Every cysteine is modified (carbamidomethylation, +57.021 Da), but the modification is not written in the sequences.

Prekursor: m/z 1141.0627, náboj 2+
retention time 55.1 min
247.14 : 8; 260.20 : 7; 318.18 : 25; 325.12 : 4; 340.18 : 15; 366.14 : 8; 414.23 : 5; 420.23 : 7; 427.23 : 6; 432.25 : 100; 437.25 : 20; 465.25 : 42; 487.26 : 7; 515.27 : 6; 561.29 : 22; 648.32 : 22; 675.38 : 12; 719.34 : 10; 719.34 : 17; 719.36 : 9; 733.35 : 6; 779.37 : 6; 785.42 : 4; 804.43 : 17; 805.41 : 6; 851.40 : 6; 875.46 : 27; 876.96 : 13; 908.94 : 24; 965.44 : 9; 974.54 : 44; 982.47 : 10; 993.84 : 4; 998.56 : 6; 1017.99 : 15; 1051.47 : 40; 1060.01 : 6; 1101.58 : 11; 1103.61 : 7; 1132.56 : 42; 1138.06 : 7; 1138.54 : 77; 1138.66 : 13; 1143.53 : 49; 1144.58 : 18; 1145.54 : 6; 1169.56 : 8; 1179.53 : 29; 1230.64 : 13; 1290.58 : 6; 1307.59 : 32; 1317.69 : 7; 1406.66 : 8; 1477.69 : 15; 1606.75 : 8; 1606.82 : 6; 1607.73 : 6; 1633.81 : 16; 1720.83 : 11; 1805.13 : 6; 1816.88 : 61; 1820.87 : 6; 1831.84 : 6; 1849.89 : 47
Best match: FVAFPIEAVQQSNMASEPTSK
Conf.: confident
Modifications: none; Theoretical neutral mass: 2280.1096 Da; Error: +0.5 ppm; Share of listed intensity explained: 68%; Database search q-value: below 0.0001
Ion assignments: y4 (432.25); y5 (561.29); y6 (648.32); y7 (719.36); y10 (1051.47); y11 (1179.53); y12 (1307.59); y13 (1406.66); y14 (1477.69); y15 (1606.75); y17 (1816.88); y17(2+) (908.94); y18(2+) (982.47); y19(2+) (1017.99); b2 (247.14); b3 (318.18); b4 (465.25); b6 (675.38); b7 (804.43); b8 (875.46); b9 (974.54); b11 (1230.64); b12 (1317.69); b15 (1633.81); b16 (1720.83); b17 (1849.89); y4-H2O (414.23); y12-NH3 (1290.58); y16-H2O(2+) (851.40); b17-H2O (1831.84); a4 (437.25); p-NH3(2+) (1132.56); internal-AVQQ (427.23)

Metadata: The material is from Arabidopsis thaliana. Cleaved with trypsin. Measurements were performed with maXis as the instrument.